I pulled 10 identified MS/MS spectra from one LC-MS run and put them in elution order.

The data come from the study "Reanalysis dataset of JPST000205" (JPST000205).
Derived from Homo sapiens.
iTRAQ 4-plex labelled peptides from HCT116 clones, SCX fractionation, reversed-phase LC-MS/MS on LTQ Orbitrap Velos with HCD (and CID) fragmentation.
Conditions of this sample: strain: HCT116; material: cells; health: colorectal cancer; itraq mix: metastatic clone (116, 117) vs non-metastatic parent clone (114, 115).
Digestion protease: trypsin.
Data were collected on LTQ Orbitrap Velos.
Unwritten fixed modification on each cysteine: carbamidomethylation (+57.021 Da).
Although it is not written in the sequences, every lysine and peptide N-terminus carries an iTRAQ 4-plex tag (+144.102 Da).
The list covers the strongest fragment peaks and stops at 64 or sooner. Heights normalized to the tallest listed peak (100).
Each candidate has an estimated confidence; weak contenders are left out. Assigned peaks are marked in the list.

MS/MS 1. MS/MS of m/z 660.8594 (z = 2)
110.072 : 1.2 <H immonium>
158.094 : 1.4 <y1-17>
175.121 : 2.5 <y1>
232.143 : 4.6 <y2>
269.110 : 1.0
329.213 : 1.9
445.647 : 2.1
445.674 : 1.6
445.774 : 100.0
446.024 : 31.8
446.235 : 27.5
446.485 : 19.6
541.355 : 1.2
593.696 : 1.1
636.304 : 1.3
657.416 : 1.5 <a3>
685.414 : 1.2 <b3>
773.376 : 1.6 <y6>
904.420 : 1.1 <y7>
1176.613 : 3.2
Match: KMHFQEGR
Est. probability: 0.90
Elemental formula: C52[13C]6H93N17[15N]2O14S; Cleavages seen: 5 of 7; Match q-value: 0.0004; Order not shown by the fragments: F4-E6

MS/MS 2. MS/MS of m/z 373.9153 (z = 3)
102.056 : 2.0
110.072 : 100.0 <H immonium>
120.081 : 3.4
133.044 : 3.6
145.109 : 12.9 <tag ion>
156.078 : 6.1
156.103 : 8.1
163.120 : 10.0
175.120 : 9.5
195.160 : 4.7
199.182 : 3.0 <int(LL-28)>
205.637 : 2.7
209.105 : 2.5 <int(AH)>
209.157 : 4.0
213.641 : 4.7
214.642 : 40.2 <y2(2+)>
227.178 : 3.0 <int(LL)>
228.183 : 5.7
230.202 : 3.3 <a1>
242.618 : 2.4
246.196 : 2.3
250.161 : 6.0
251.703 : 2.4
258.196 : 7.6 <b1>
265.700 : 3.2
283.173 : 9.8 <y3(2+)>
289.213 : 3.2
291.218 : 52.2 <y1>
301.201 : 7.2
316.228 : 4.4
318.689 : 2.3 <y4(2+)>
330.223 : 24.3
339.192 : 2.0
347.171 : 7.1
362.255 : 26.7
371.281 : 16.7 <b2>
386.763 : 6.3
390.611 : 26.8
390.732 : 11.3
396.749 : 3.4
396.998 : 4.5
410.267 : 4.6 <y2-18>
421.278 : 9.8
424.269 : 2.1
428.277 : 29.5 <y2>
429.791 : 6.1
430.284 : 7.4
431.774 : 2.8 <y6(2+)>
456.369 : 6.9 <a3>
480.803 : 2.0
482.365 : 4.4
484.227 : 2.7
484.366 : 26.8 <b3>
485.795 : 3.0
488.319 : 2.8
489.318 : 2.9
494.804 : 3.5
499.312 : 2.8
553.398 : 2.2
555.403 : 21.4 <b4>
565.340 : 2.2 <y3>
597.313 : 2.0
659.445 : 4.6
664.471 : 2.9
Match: LLLAHHK
Est. probability: 0.99
Elemental formula: C47[13C]6H90N14[15N]2O10; Cleavages seen: 6 of 6; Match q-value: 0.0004; Order not shown by the fragments: none

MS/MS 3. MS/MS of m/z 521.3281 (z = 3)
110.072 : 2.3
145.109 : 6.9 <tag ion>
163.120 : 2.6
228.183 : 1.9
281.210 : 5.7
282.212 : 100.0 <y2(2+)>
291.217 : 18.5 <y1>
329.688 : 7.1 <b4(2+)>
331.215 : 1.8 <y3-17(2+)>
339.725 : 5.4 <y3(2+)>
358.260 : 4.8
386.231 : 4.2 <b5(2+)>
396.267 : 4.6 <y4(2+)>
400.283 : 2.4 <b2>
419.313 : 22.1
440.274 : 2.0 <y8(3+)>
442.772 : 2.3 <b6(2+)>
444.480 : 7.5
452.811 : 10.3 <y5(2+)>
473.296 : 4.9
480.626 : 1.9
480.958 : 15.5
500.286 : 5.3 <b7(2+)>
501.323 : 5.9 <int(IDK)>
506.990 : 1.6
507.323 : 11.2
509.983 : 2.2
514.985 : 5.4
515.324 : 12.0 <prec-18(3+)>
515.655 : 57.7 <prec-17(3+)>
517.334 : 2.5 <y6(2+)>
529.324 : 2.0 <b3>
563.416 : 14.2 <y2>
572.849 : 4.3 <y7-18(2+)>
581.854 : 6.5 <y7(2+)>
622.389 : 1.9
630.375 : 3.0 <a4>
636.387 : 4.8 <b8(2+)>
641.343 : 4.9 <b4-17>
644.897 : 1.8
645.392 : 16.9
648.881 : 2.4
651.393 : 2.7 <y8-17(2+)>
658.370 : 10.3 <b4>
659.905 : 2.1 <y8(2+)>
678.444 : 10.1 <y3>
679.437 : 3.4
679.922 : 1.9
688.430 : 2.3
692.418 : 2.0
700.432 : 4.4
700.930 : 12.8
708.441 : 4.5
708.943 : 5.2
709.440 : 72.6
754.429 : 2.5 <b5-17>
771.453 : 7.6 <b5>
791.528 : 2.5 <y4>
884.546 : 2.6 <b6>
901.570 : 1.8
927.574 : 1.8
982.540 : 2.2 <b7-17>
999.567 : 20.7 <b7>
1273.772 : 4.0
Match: VREELIDKK
Est. probability: 0.99
Elemental formula: C61[13C]9H124N17[15N]3O19; Cleavages seen: 8 of 8; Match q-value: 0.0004; Order not shown by the fragments: none

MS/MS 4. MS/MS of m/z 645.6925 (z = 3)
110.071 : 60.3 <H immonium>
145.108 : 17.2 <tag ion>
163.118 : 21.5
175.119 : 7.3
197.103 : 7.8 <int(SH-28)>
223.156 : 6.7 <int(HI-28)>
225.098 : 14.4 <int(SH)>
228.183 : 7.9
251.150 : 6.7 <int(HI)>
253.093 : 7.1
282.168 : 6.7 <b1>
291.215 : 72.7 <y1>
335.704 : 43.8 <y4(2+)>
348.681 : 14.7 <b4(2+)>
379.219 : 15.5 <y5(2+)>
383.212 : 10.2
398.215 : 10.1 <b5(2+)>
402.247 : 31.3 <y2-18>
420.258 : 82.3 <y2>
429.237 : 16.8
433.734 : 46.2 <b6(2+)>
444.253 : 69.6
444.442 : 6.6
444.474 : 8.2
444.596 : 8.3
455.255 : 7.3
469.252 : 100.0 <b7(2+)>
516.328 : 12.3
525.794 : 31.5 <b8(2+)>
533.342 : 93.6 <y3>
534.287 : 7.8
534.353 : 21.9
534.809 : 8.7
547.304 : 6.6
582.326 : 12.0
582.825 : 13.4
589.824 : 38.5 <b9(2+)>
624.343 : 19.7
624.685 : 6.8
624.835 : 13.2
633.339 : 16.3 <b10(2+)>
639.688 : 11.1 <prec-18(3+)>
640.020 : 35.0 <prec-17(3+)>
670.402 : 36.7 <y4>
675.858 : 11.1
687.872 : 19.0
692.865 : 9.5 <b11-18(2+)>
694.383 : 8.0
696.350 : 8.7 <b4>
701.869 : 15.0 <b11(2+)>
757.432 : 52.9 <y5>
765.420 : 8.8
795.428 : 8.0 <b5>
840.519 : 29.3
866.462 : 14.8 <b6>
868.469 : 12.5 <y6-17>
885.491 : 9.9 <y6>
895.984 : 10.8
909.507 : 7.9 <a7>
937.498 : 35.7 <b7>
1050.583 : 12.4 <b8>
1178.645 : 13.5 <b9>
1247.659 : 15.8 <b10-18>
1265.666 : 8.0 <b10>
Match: HREEVAALQSHIEK
Est. probability: 0.99
Elemental formula: C78[13C]6H139N25[15N]2O25; Cleavages seen: 11 of 13; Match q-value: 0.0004; Order not shown by the fragments: R2-E4

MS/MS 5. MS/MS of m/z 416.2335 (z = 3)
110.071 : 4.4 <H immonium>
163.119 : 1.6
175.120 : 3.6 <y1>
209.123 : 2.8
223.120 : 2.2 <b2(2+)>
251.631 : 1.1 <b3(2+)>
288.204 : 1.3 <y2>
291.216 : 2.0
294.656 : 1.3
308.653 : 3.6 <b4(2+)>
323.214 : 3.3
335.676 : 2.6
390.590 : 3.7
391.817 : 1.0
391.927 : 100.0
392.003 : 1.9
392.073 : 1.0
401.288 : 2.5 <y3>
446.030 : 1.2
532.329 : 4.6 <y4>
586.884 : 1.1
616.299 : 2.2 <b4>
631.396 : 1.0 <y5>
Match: YHGNVMLLR
Est. probability: 0.99
Elemental formula: C53[13C]3H91N16[15N]O13S; Cleavages seen: 7 of 8; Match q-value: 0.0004; Order not shown by the fragments: Y1-H2

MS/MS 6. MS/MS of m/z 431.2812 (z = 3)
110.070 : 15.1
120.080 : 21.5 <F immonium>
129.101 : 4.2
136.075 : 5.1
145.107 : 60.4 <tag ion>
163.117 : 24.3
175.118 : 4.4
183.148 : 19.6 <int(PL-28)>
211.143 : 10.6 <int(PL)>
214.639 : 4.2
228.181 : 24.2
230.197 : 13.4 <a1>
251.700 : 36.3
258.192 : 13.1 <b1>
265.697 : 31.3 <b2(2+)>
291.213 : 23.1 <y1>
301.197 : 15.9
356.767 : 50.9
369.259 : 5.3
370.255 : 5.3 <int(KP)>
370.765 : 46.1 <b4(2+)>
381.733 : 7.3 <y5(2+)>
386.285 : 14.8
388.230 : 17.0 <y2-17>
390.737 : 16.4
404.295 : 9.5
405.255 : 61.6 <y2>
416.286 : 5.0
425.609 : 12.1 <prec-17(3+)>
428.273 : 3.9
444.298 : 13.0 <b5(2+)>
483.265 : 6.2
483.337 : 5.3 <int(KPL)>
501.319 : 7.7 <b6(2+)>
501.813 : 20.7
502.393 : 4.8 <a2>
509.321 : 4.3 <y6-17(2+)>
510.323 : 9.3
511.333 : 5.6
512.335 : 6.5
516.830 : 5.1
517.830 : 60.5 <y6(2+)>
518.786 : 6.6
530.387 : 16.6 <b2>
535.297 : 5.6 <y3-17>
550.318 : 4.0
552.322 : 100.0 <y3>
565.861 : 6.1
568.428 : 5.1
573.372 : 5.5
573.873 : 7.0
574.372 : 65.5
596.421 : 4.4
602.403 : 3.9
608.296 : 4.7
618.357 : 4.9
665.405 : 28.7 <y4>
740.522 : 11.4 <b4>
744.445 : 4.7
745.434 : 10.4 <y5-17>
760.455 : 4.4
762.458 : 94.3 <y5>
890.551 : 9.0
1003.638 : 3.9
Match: LKPLFNK
Est. probability: 0.90
Elemental formula: C54[13C]9H106N13[15N]3O12; Cleavages seen: 6 of 6; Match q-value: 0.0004; Order not shown by the fragments: none

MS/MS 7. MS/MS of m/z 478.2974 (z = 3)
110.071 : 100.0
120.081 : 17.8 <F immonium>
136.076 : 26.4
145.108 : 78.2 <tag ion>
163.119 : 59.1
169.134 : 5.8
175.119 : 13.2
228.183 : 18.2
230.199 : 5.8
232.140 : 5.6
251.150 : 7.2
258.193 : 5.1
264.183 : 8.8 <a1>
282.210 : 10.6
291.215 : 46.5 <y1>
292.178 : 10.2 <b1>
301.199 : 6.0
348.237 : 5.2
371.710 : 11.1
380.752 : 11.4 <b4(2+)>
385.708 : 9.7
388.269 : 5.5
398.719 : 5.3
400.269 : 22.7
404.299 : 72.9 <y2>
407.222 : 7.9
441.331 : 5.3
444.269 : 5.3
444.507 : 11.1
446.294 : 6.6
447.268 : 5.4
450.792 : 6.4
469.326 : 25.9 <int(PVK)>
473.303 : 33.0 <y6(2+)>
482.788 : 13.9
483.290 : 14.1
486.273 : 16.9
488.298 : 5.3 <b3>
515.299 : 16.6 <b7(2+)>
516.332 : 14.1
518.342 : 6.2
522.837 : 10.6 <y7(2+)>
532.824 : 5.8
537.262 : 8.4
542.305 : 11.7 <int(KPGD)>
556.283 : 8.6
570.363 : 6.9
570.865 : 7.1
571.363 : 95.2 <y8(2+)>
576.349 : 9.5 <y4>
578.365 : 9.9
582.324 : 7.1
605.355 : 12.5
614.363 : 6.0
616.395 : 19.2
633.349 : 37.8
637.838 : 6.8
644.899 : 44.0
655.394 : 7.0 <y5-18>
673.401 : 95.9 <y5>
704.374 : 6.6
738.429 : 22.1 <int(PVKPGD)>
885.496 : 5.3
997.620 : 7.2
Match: FPVKPGDLK
Est. probability: 0.99
Elemental formula: C60[13C]9H113N14[15N]3O15; Cleavages seen: 7 of 8; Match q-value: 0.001; Order not shown by the fragments: G6-D7

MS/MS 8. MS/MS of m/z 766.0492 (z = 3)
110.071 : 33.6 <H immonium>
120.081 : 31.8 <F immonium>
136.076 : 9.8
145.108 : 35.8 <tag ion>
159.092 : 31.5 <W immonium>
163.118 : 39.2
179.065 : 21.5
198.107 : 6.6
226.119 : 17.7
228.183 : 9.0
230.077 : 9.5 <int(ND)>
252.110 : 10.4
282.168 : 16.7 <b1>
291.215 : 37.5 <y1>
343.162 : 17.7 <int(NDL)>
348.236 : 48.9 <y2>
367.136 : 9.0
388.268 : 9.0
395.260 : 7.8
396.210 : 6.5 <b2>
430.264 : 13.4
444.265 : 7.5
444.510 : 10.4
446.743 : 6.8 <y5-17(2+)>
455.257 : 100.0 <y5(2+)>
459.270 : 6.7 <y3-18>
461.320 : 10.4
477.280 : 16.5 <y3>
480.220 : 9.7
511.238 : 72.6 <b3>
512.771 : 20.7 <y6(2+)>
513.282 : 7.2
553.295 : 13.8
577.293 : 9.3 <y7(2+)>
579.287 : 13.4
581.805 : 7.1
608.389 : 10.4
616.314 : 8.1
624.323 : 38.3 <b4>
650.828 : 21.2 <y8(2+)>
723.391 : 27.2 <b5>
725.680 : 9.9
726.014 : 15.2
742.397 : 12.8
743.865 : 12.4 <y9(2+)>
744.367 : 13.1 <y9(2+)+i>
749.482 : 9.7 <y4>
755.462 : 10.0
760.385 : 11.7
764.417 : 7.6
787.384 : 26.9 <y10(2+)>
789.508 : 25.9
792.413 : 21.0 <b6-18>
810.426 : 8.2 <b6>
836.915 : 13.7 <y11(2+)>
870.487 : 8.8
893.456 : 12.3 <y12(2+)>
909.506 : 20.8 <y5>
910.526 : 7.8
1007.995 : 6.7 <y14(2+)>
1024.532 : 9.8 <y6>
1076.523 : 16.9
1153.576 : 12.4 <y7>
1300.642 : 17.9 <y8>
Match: HNDLVSWFEDCKEGK
Est. probability: 0.99
Elemental formula: C93[13C]9H154N25[15N]3O30S; Cleavages seen: 14 of 14; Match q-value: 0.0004; Order not shown by the fragments: none

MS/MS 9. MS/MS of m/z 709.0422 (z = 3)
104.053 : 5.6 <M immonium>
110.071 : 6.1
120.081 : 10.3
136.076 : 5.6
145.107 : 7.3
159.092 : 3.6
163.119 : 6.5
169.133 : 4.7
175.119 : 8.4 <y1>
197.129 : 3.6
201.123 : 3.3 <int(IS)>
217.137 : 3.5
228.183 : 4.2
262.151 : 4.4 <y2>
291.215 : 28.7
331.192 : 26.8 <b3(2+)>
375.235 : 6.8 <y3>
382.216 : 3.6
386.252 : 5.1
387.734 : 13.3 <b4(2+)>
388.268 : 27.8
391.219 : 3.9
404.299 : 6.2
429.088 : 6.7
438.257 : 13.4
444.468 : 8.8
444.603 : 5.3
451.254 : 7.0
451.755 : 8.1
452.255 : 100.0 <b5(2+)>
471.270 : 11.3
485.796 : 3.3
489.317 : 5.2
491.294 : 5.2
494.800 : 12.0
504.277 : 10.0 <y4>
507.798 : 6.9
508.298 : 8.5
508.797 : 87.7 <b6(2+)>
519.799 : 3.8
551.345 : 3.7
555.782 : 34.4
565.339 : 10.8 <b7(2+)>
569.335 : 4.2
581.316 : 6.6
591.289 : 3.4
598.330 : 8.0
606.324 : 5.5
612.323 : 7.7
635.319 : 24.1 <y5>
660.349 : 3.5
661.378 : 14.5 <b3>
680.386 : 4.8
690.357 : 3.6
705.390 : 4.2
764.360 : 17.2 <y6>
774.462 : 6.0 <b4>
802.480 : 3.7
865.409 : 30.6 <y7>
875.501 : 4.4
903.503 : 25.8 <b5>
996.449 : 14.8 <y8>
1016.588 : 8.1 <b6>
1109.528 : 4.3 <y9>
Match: KEDLELIMTEMEISR
Est. probability: 0.99
Elemental formula: C85[13C]6H157N21[15N]2O30S2; Cleavages seen: 12 of 14; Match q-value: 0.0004; Order not shown by the fragments: K1-D3

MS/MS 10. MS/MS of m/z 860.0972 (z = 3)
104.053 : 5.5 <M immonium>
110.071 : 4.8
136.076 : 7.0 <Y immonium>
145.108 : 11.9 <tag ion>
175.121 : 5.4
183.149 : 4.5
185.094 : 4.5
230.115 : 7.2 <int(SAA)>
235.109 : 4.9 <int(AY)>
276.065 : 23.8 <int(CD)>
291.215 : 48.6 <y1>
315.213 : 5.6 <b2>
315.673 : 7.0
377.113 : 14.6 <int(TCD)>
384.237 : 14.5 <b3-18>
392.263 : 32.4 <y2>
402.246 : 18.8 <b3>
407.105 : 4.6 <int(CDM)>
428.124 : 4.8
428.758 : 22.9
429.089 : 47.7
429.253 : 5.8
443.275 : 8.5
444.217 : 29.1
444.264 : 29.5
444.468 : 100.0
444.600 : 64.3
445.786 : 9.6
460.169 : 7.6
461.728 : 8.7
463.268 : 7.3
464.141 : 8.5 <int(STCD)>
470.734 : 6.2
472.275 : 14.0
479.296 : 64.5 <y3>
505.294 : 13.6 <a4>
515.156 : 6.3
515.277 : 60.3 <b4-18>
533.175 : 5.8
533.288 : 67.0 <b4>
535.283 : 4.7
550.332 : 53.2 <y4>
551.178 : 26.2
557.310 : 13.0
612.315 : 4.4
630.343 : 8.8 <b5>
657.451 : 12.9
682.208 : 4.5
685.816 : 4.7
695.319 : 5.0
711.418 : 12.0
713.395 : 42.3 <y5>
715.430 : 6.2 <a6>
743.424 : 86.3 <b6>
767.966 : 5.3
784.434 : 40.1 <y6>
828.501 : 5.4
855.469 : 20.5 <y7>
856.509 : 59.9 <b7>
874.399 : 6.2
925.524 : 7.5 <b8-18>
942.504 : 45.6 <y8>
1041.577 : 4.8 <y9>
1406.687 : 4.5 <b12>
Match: VASMPLISSTCDMVSAAYASTK
Est. probability: 0.99
Elemental formula: C104[13C]6H184N26[15N]2O36S3; Cleavages seen: 16 of 21; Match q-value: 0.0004; Order not shown by the fragments: V1-A2, S8-D12